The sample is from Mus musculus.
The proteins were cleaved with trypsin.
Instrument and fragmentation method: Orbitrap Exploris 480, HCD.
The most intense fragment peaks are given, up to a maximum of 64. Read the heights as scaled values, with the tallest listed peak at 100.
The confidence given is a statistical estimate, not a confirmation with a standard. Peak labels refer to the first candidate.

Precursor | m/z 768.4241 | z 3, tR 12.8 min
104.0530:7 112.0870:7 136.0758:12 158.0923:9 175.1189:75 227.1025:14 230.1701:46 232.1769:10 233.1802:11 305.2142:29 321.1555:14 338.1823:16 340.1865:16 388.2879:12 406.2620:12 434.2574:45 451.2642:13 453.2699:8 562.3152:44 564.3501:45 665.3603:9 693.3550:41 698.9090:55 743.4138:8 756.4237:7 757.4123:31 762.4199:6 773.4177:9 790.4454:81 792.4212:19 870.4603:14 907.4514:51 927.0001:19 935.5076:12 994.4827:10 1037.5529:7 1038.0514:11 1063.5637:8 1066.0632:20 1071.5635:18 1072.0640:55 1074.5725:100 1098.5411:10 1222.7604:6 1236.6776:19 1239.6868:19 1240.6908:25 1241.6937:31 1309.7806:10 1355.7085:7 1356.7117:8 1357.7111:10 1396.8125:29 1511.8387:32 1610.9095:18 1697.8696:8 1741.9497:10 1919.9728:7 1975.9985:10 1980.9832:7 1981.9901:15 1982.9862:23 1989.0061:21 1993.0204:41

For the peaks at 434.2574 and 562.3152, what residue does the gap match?
Observed difference: 128.0578. Matching residue: glutamine (Q). Residue mass: 128.0586.

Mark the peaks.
[(175.1189, "y1+"), (338.1823, "y2+"), (451.2642, "y3+"), (564.3501, "y4+"), (790.4454, "y6+"), (1309.7806, "y8+"), (1396.8125, "y9+"), (698.9090, "y9++"), (1511.8387, "y10+"), (756.4237, "y10++"), (1610.9095, "y11+"), (1741.9497, "y12+"), (935.5076, "y13++"), (434.2574, "b1+"), (562.3152, "b2+"), (693.3550, "b3+"), (792.4212, "b4+"), (907.4514, "b5+"), (994.4827, "b6+"), (757.4123, "b8++"), (870.4603, "b10++"), (927.0001, "b11++"), (158.0923, "y1-NH3+"), (321.1555, "y2-NH3+"), (773.4177, "y6-NH3+"), (406.2620, "a1+"), (665.3603, "a3+"), (762.4199, "prec-H2O+++"), (227.1025, "int. PE"), (340.1865, "int. PEL"), (453.2699, "int. PELL"), (104.0530, "immonium M"), (112.0870, "immonium R-NH3"), (136.0758, "immonium Y"), (305.2142, "cleaved tag")]

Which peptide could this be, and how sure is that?
(tmtpro)-EQMVDSSK(tmtpro)PELLYR [99%]

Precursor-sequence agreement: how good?
Calculated m/z 768.4235 implies an error of +0.7 ppm.

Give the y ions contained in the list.
y1, y2, y3, y4, y6, y8, y9, y10, y11, y12 and y13.

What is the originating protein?
Alpha-1,3-mannosyl-glycoprotein 2-beta-N-acetylglucosaminyltransferase (Mgat1, P27808), residues 249 to 262.

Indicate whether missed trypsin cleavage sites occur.
None present.